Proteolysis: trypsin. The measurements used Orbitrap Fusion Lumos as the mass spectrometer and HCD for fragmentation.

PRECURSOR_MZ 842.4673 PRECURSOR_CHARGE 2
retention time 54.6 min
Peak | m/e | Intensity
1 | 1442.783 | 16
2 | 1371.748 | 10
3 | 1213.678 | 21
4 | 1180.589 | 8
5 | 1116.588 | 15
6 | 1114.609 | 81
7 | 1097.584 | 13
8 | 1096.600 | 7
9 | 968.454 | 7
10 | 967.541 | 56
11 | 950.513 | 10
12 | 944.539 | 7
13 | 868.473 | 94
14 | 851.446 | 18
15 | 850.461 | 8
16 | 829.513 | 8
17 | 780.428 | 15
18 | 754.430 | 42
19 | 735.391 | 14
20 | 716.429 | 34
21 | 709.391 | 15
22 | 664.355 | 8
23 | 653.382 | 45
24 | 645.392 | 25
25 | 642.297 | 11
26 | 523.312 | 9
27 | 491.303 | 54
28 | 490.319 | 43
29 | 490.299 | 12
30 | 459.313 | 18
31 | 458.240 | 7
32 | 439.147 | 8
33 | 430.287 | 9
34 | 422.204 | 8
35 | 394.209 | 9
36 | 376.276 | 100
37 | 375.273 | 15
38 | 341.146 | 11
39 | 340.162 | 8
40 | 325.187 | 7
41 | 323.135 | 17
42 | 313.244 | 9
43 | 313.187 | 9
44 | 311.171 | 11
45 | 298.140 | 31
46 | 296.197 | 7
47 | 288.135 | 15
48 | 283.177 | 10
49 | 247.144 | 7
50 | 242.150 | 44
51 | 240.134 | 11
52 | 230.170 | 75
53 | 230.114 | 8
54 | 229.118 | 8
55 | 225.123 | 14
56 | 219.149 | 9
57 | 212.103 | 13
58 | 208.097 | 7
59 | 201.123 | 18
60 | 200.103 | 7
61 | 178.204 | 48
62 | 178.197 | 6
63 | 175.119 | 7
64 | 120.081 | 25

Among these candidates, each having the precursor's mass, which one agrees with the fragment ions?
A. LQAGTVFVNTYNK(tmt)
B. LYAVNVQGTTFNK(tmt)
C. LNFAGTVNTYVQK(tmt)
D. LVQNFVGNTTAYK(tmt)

Candidate A: LQAGTVFVNTYNK(tmt). For the b and y ions, the match counts are 12 for A, 2 for B, 2 for C and 1 for D.

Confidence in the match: confident, 99%
Fragment ions: 120.08 = imm(F); 200.10 = internal QA; 201.12 = internal TV; 212.10 = internal AGT-H2O; 219.15 = internal VF-CO; 225.12 = b2-NH3; 230.11 = internal AGT; 230.17 = cleaved tag; 242.15 = b2; 247.14 = internal VF; 313.19 = b3; 376.28 = y1; 490.32 = y2; 653.38 = y3; 754.43 = y4; 850.46 = y5-H2O; 851.45 = y5-NH3; 868.47 = y5; 950.51 = y6-NH3; 967.54 = y6; 1096.60 = y7-H2O; 1097.58 = y7-NH3; 1114.61 = y7; 1213.68 = y8; 1371.75 = y10; 1442.78 = y11